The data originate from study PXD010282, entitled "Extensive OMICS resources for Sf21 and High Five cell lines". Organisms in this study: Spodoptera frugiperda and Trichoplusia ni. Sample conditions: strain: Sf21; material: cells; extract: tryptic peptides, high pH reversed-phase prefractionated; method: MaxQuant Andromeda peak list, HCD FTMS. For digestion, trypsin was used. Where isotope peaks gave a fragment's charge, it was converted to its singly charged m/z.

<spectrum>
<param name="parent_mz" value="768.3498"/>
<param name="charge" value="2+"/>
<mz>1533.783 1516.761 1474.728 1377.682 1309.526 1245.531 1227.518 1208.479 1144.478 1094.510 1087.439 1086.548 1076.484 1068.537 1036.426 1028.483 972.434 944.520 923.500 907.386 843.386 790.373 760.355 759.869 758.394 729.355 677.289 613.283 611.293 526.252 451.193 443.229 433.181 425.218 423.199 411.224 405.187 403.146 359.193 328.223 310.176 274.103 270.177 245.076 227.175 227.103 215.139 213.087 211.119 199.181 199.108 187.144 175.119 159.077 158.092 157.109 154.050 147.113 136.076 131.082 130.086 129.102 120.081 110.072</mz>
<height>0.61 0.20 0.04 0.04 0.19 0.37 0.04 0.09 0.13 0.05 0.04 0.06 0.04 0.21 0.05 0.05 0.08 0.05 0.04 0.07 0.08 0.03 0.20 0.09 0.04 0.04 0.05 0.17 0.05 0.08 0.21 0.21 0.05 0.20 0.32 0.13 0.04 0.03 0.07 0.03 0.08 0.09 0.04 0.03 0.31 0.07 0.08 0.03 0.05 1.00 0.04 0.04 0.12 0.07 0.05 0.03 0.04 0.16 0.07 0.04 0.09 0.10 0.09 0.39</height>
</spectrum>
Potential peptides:
  IITGDEM(ox)FSDTYK, confident
Elemental formula: C67H102N14O25S | Calculated monoisotopic mass: 1534.6861 Da | Error: -0.7 ppm | Explained intensity: 48% | Backbone bonds with an ion: 10 of 12 | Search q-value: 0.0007 | Measured neutral mass: 1534.685 Da | Cleavage: one end was not made by the enzyme | Stretches of unproven order: G4-D5
Annotated peaks: 147.11 [y1], 310.18 [y2], 411.22 [y3], 526.25 [y4], 613.28 [y5], 760.36 [y6], 907.39 [y7], 1036.43 [y8], 1208.48 [y10], 1309.53 [y11], 227.18 [b2], 328.22 [b3], 129.10 [y1-H2O], 130.09 [y1-NH3], 843.39 [y7-CH4SO], 972.43 [y8-CH4SO], 1144.48 [y10-CH4SO], 1245.53 [y11-CH4SO], 199.18 [a2], 274.10 [int TGD], 403.15 [int TGDE], 120.08 [imm. F], 136.08 [imm. Y]